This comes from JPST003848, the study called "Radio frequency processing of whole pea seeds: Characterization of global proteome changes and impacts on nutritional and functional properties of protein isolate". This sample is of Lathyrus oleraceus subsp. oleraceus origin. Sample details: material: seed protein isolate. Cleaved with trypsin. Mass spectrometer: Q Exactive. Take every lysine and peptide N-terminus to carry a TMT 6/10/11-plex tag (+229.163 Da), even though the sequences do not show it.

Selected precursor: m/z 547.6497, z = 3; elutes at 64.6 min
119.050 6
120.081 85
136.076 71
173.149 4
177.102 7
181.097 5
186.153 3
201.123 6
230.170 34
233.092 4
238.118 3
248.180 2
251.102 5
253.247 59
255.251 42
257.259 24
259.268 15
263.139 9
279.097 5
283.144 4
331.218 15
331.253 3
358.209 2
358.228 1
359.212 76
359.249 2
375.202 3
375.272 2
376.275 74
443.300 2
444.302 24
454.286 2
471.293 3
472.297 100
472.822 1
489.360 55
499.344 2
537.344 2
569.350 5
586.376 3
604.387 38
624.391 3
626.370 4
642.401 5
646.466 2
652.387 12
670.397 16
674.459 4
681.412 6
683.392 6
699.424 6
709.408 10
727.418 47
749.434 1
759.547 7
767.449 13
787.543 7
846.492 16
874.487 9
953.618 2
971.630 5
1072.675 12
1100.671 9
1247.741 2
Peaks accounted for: y1 +K = 376.28, y2 +I = 489.36, y3 +D = 604.39, y4 +Y = 767.45, b1 +E = 359.21, b2 +I = 472.30, b3 +P = 569.35, b4 +T = 670.40, b5 +G = 727.42, b6 +F = 874.49, y1-NH3 = 359.25, y3-H2O = 586.38, y4-H2O = 749.43, b2-H2O = 454.29, b4-H2O = 652.39, b5-H2O = 709.41, a1 = 331.22, a2 = 444.30, a4 = 642.40, a5 = 699.42, a6 = 846.49, internal-YD-CO = 251.10, internal-YD = 279.10, immonium F = 120.08, immonium Y = 136.08, cleaved tag = 230.17
Proposed sequence: EIPTGFYDIK
Conf.: confident, 99%
Modifications: only the fixed ones; Formula: C72[13C]8H123N13[15N]2O21; Cleavages seen: 9 of 9; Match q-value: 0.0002; Neutral mass: 1639.927 Da